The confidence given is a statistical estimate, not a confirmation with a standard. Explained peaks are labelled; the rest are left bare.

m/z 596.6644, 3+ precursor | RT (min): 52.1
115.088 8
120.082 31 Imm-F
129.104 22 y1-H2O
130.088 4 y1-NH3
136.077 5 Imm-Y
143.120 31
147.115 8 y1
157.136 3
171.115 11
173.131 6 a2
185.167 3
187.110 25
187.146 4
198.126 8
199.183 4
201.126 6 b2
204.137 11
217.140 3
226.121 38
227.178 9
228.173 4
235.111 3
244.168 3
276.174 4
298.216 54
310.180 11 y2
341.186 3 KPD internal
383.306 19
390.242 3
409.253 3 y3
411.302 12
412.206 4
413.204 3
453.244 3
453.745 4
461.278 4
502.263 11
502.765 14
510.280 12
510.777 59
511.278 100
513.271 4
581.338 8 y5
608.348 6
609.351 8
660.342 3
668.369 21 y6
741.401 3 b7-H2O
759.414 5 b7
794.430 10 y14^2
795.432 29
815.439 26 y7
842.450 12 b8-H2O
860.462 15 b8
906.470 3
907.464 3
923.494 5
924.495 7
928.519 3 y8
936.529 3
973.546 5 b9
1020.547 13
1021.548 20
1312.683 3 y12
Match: VTFKPDATIFSATVYK
Posterior probability: 0.99
Other possibilities: none found
Modifications: none
Elemental formula: C85H130N18O24
Calculated mass: 1786.9505 Da
Backbone bonds with an ion: 10 of 15
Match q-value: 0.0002
Observed mass: 1786.971 Da
Order not fixed by the main ion series: V1-T2, F3-K4, P5-A7, A12-T13

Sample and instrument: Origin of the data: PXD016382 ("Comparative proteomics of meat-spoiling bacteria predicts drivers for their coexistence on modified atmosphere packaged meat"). The sample: material: bacterial cells; medium: meat simulation medium; time: exponential growth phase. The protease used was trypsin. Precursors were fragmented using HCD; instrument: Q Exactive HF-X.